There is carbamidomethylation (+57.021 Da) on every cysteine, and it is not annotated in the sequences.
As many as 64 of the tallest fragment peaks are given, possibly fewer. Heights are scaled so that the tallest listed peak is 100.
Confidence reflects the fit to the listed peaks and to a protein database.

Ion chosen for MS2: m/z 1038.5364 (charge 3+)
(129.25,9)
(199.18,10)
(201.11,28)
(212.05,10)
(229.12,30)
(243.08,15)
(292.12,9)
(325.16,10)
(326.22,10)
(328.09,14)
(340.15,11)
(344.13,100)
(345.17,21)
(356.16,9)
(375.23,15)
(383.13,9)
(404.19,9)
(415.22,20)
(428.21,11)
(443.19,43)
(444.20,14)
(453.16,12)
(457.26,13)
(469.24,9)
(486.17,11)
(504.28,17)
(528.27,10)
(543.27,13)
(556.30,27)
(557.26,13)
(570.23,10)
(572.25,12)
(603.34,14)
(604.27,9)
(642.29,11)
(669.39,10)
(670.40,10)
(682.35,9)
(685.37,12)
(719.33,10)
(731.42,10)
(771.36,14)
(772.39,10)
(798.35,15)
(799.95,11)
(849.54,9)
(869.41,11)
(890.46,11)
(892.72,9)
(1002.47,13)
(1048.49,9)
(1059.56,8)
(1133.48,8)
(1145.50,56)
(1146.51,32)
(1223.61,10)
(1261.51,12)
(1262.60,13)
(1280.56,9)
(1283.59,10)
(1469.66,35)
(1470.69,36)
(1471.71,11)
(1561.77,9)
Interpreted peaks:
y3 375.23
y4 504.28
y5 603.34
y6 731.42
y9 1048.49
y10 1145.50
y13 1469.66
y17++ 1002.47
b2 229.12
b3 344.13
b4 443.19
b5 556.30
b6 669.39
b7 798.35
b8 869.41
a2 201.11
a4 415.22
a5 528.27
b4 13C 444.20
b5 13C 557.26
y10 13C 1146.51
y13 13C 1470.69
Leading candidate: DLDVLLEALENQYKPNLPTSEQVELDK
Match confidence: firm
Error: +1.9 ppm
Share of listed intensity explained: 55%
Bond coverage: 15 of 26
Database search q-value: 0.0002
Observed mass: 3112.587 Da
Residues whose order the peaks leave open: D1-L2, L9-E10, N11-K14, P15-L17, T19-E21, L25-K27

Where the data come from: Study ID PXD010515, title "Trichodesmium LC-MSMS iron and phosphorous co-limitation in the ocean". Sample source (organism): Trichodesmium erythraeum IMS101. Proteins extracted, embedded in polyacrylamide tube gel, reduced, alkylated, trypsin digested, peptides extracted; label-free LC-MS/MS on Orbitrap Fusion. Sample details: strain: IMS101. The sample was digested using trypsin. Acquisition instrument: Orbitrap Fusion. Fragment tolerance: 0.5 m/z.